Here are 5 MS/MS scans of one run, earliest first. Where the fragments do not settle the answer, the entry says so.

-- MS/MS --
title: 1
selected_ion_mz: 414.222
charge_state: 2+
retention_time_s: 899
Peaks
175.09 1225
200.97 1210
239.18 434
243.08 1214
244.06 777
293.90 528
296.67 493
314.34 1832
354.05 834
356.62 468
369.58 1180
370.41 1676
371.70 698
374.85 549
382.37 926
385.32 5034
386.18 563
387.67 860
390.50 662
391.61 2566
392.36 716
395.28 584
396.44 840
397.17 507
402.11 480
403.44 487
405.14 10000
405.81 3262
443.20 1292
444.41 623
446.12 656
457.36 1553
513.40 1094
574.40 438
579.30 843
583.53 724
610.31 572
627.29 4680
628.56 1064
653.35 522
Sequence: AENQPIR
Match confidence: 25%
Matched peaks: y1+ at 175.09, y3+ at 385.32, y4+ at 513.40, y5+ at 627.29, y5++ at 314.34, b2+ at 200.97, b4+ at 443.20, b6+ at 653.35, y5-NH3+ at 610.31, prec-H2O++ at 405.14, y3+ iso1 at 386.18

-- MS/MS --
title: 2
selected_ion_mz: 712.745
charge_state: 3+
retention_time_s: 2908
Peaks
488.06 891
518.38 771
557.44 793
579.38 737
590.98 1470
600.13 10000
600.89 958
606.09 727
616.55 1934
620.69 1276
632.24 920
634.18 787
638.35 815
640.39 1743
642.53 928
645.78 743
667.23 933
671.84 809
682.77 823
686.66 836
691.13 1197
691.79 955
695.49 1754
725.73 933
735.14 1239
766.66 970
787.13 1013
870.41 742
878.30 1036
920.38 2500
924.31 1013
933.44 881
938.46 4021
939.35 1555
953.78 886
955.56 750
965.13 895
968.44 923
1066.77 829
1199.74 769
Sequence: TVAPVVTQAAPPTPTPPVPPAK
Match confidence: 60%
Matched peaks: y12++ at 600.13, y15++ at 735.14, y19++ at 933.44, y20++ at 968.44, b10+ at 938.46, b11++ at 518.38, y12-H2O++ at 590.98, b10+ iso1 at 939.35

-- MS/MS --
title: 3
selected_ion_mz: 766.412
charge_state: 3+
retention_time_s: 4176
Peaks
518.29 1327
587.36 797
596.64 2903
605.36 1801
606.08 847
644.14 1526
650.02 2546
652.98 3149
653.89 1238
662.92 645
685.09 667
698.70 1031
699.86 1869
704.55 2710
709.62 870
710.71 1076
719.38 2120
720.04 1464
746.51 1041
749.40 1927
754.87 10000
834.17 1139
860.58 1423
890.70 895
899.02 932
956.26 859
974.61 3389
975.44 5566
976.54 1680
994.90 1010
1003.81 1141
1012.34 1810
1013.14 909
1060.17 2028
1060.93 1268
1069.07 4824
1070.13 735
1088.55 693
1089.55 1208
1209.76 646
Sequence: NTQMVSSNIITPISLDDVPPR
Match confidence: 60%
Matched peaks: y11+ at 1209.76, y11++ at 605.36, b9+ at 975.44, b10+ at 1088.55, y12-H2O++ at 652.98, b18-H2O++ at 956.26, b12++ or b6-NH3+ at 644.14, b9+ iso1 at 976.54

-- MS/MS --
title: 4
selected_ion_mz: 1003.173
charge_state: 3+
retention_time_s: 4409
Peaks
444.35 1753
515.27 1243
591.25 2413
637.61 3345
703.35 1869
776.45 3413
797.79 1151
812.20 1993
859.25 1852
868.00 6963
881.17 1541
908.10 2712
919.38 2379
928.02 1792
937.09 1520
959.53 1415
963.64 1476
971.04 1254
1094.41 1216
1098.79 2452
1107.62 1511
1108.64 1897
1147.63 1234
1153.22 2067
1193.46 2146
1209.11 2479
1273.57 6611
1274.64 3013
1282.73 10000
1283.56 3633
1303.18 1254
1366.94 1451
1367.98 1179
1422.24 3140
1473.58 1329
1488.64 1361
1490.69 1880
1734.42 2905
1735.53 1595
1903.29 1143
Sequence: TVGTQDTPYMVNGQEIPADTLGQFPSIK
Match confidence: 90%
Mods: none; Chemical formula: C132H207N33O45S; From protein: Golgin subfamily A member 3 (GOLGA3, Q08378)
Matched peaks: y4+ at 444.35, y5+ at 591.25, y7+ at 776.45, y12+ at 1273.57, y12++ at 637.61, y17++ at 908.10, y21++ at 1153.22, b7+ at 703.35, b10+ at 1094.41, b11+ at 1193.46, b16++ at 868.00, b23++ at 1209.11, b24++ at 1282.73, b21-H2O++ at 1107.62, b27-H2O++ at 1422.24, y12+ iso1 at 1274.64

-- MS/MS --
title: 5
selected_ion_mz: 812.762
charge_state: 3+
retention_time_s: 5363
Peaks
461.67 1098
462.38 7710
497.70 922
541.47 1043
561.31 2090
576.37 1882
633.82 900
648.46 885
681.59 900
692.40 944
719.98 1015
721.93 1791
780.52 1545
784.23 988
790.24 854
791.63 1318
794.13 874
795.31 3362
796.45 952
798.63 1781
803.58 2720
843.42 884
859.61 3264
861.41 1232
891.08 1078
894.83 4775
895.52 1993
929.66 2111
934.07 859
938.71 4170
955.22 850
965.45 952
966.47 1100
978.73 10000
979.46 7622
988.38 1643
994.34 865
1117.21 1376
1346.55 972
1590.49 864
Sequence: IPAGAVSVFLGDTDVFGAASVPSMK
Match confidence: 90%
Mods: none; Chemical formula: C110H174N26O34S; From protein: WASH complex subunit 2A (WASHC2A, Q641Q2)
Matched peaks: y4+ at 462.38, y5+ at 561.31, y6+ at 648.46, y8+ at 790.24, y10+ at 994.34, b15++ at 721.93, b16++ at 795.31, b18++ at 859.61, b19++ at 894.83, b20++ at 938.71, b21++ at 988.38, b20-H2O++ at 929.66, b21-H2O++ at 979.46

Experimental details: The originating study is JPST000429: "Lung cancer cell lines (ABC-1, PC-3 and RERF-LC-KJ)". Sample organism: Homo sapiens. Conditions of this sample: strain: RERF-LC-KJ; material: cells; health: lung adenocarcinoma. Digestion enzyme: trypsin. The instrument was LTQ Orbitrap, and the fragmentation method was CID. Expect fragment mass errors of up to 0.5 m/z.